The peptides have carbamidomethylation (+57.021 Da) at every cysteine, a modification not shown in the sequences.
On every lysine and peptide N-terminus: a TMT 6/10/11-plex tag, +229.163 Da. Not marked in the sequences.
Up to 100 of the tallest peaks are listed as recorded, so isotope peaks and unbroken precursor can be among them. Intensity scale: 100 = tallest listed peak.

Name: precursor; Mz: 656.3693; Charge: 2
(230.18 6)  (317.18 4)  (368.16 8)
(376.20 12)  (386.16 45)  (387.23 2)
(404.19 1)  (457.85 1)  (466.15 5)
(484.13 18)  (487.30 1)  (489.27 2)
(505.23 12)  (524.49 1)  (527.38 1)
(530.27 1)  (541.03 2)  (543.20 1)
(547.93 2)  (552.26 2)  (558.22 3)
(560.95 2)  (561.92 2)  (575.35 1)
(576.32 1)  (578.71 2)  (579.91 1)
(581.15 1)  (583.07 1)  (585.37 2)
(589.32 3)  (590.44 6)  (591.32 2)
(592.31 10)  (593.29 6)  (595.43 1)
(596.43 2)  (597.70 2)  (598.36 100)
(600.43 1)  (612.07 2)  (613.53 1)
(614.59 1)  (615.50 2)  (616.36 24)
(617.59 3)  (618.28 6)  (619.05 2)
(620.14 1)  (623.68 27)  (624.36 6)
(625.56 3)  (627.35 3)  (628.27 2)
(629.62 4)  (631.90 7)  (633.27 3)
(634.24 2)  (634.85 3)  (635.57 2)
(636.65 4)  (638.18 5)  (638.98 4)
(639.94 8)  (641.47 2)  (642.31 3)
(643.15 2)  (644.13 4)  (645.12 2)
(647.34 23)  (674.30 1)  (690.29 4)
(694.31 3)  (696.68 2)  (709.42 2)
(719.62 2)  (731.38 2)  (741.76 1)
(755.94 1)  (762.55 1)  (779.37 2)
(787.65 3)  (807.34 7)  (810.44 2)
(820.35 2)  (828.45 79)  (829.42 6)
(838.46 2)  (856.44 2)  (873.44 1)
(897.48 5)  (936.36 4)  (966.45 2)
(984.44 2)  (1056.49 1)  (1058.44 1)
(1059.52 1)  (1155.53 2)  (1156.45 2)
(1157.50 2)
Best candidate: SS(ph)PLIEK
Posterior probability: 0.98
Elemental formula: C50[13C]8H101N10[15N]2O19P; Calculated mass: 1310.7253 Da; Cleavages seen: 6 of 6
Fragment matches:
m/z 317.18: b1
m/z 376.20: y1
m/z 386.16: b2-98
m/z 387.23: b2-98 13C
m/z 466.15: b2-18
m/z 484.13: b2
m/z 505.23: y2
m/z 618.28: y3
m/z 647.34: prec-18(2+)
m/z 694.31: b4
m/z 709.42: b5-98
m/z 731.38: y4
m/z 807.34: b5
m/z 810.44: y5-18
m/z 828.45: y5
m/z 829.42: y5 13C
m/z 838.46: b6-98
m/z 897.48: y6-98
m/z 936.36: b6

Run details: In terms of species, the sample is from Homo sapiens. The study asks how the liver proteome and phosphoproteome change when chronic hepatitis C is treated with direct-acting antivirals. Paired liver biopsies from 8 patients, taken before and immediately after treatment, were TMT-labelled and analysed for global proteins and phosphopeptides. Conditions of this sample: material: liver biopsy; clinical group: chronic hepatitis C virus infection; treatment: before and after direct-acting antiviral therapy mixed in TMT plex. MS instrument: Orbitrap Fusion. Fragment masses are of low resolution, good to about 0.5 m/z.